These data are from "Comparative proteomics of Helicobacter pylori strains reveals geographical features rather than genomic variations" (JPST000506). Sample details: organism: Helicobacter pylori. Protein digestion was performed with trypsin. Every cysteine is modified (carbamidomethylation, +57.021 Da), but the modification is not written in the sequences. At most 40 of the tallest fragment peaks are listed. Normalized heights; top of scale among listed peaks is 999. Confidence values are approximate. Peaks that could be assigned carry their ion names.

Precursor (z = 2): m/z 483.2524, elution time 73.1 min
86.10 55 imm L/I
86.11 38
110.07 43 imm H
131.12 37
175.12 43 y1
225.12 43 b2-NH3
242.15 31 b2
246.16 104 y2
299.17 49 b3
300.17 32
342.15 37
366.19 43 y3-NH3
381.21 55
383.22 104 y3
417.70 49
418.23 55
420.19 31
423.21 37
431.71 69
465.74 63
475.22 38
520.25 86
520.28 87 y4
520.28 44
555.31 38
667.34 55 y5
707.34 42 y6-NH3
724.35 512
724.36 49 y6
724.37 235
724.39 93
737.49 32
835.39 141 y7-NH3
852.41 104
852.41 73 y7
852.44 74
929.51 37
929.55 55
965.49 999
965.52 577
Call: IQGFHHAR - very strong
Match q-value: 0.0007
Stretches of unproven order: none